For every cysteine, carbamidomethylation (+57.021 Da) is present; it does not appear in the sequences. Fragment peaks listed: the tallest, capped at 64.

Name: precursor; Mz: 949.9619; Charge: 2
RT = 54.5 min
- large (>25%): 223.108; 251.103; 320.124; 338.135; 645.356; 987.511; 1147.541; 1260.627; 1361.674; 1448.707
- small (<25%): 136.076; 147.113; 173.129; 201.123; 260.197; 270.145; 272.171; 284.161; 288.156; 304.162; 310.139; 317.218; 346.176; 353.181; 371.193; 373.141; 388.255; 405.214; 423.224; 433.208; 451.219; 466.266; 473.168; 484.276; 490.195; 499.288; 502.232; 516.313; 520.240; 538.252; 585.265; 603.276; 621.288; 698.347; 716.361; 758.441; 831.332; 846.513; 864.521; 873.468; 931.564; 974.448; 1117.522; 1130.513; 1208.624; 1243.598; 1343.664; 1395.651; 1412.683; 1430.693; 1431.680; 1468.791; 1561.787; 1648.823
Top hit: SYSLSTLCNDIEQAGLK, probability 99%
Calculated monoisotopic mass: 1897.9091 Da | Share of listed intensity explained: 85% | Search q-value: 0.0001 | Protein's organism: Synechocystis sp. | Measured neutral mass: 1897.909 Da | Residues whose order the peaks leave open: S1-Y2
Marked peaks: 147.113 [y1]; 260.197 [y2]; 317.218 [y3]; 388.255 [y4]; 516.313 [y5]; 645.356 [y6]; 758.441 [y7]; 873.468 [y8]; 987.511 [y9]; 1147.541 [y10]; 1260.627 [y11]; 1361.674 [y12]; 1448.707 [y13]; 1561.787 [y14]; 1648.823 [y15]; 251.103 [b2]; 338.135 [b3]; 451.219 [b4]; 538.252 [b5]; 499.288 [y5-17]; 1130.513 [y10-17]; 1243.598 [y11-17]; 1343.664 [y12-18]; 1430.693 [y13-18]; 1431.680 [y13-17]; 320.124 [b3-18]; 433.208 [b4-18]; 520.240 [b5-18]; 621.288 [b6-18]; 223.108 [a2]; 310.139 [a3]; 423.224 [a4]; 173.129 [int SL-28]; 201.123 [int SL]; 270.145 [int SLS-18]; 288.156 [int SLS]; 353.181 [int IEQ-18]; 371.193 [int IEQ]; 136.076 [immonium Y]

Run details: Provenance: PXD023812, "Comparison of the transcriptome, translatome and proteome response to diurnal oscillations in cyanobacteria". The sample derives from Synechocystis sp. PCC 6803 substr. GT-I. Sample details: strain: PCC 6803 substrain GT-I; material: cells; medium: BG-11; setting: turbidostat photobioreactor, artificial day-night light regime, 7% CO2. Protease: trypsin. Fragmentation: HCD; instrument: Q Exactive HF.